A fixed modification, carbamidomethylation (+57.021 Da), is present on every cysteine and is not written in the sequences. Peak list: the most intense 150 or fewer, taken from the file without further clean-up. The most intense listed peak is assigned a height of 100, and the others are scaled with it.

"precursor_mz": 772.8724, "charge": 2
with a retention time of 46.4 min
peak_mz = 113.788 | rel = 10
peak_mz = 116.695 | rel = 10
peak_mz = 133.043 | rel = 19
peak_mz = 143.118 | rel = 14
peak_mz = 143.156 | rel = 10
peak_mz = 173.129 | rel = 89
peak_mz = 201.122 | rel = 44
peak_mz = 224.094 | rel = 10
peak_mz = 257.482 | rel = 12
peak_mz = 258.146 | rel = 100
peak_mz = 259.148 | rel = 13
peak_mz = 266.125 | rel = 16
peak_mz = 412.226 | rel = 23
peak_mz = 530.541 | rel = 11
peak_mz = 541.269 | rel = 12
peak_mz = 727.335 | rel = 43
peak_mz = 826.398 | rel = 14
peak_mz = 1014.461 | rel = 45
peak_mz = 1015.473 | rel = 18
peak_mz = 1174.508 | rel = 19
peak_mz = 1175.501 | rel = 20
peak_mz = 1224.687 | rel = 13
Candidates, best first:
1) SLGLCGMVWEHQK (prob. 90%)
Calculated monoisotopic mass: 1543.7276 Da
Error: +1.7 ppm
Matched intensity: 84%
Cleavages seen: 8 of 12
Neutral mass: 1543.730 Da
Annotated peaks: 412.226 y3 +HQK; 541.269 y4 +E; 727.335 y5 +W; 826.398 y6 +V; 1014.461 y8 +GM; 1174.508 y9 +C; 201.122 b2 +SL; 258.146 b3 +G; 173.129 a2; 266.125 internal-HQ; 133.043 imm. C(cam); 259.148 b3 isotope; 1015.473 y8 isotope; 1175.501 y9 isotope

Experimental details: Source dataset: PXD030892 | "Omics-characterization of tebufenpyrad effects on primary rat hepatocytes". The specimen is from Rattus norvegicus. The study examines how the pesticide and mitochondrial complex I inhibitor tebufenpyrad affects liver cells using proteomics. Primary rat hepatocytes were exposed for 24 hours to tebufenpyrad or a DMSO solvent control in triplicate, and both cell lysates and culture media (secretome) were analysed. Conditions of this sample: treatment: vehicle (DMSO); dose: 0 µM (1% DMSO); time: 24 h. Protease used: trypsin. What were the spectra measured on? Q Exactive.